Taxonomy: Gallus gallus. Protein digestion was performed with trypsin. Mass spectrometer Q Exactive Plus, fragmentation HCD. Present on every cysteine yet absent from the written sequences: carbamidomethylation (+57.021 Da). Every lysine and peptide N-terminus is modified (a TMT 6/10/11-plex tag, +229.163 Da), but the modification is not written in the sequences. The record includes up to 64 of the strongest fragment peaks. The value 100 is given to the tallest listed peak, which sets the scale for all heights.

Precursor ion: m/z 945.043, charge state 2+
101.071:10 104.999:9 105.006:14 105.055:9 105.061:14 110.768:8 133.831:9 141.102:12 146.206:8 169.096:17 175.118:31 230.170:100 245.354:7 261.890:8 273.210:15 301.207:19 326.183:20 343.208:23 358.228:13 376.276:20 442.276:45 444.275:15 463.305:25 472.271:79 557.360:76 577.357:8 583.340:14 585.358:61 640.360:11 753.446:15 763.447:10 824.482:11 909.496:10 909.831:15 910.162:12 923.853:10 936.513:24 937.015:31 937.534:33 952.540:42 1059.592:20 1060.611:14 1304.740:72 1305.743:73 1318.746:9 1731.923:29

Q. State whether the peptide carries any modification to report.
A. No reportable modification.

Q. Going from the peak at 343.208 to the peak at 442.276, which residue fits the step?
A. For a gap of 99.068, the match is valine (V), with residue mass 99.068.

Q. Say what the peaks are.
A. y1 (175.118); y3 (343.208); y4 (442.276); y13 (1304.740); b1 (301.207); b2 (358.228); b3 (472.271); b4 (585.358); b6 (753.446); b7 (824.482); b8 (952.540); y3-NH3 (326.183); a1 (273.210); a3 (444.275); a4 (557.360); internal PA-CO (141.102); internal PA (169.096); immonium Q (101.071); tag ion (230.170); y13 isotope (1305.743)

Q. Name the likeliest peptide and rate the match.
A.
- AGNLPAAQPVGLEVPAR - 99%

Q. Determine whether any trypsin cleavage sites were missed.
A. No missed cleavages.

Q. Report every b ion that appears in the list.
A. b1, b2, b3, b4, b6, b7 and b8.

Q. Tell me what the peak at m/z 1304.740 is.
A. The signal at m/z 1304.740 is annotated y13: the last 13 residues (PAAQPVGLEVPAR), charge 1+.

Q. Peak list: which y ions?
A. y1, y3, y4 and y13.